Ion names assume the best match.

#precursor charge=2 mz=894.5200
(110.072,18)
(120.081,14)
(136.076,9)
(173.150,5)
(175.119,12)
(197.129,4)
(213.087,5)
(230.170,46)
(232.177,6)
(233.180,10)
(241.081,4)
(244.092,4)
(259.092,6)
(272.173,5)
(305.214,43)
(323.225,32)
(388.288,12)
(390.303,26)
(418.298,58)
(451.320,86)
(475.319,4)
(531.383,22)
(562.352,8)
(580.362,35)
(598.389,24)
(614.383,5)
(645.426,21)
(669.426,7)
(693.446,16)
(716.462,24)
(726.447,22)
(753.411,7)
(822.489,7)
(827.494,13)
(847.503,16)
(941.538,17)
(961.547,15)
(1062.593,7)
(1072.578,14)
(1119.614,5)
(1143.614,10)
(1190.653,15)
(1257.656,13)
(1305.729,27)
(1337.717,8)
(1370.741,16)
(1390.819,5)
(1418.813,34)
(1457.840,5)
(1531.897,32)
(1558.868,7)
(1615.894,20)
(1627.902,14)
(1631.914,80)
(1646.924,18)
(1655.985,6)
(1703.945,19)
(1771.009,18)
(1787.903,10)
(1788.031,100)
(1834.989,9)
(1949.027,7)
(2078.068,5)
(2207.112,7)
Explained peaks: 451.320 = y_1 | 598.389 = y_2 | 669.426 = y_3 | 726.447 = y_4 | 827.494 = y_5 | 941.538 = y_6 | 1072.578 = y_7 | 1143.614 = y_8 | 1257.656 = y_9 | 1370.741 = y_10 | 418.298 = b_1 | 531.383 = b_2 | 645.426 = b_3 | 716.462 = b_4 | 847.503 = b_5 | 961.547 = b_6 | 1062.593 = b_7 | 1119.614 = b_8 | 1190.653 = b_9 | 1337.717 = b_10 | 390.303 = a_1 | 1788.031 = precursor | 120.081 = imm. F | 305.214 = tag ion
Shortlist:
  (tmtpro)-ILNAMNTGAFK(tmtpro): 99%
Mods: a TMTpro tag on the N-terminus and a TMTpro tag on K11
Elemental formula: C68[13C]14H136N16[15N]4O21S
Calculated monoisotopic mass: 1787.0261 Da
Error: -0.3 ppm
Share of listed intensity explained: 51%
Backbone bonds with an ion: 10 of 10
Source protein: Carboxypeptidase (SCPEP1, A0A9F3QU40)
Position in protein: 229-239
Protein's organism: Python bivittatus
Precursor neutral mass: 1787.025 Da

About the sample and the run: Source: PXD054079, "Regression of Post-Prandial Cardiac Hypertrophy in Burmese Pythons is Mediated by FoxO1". Sample from Python bivittatus. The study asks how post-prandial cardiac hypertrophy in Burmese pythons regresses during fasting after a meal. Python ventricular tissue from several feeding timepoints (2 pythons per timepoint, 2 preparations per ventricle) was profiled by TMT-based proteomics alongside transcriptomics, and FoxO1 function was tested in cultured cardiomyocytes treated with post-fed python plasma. The sample: material: heart ventricle tissue; mixed: pooled feeding timepoints (TMT multiplex). Proteolysis was carried out with trypsin. Tandem mass spectra were obtained on Q Exactive HF-X. Processing: isotope clusters collapsed and converted to charge 1; other peaks left as measured.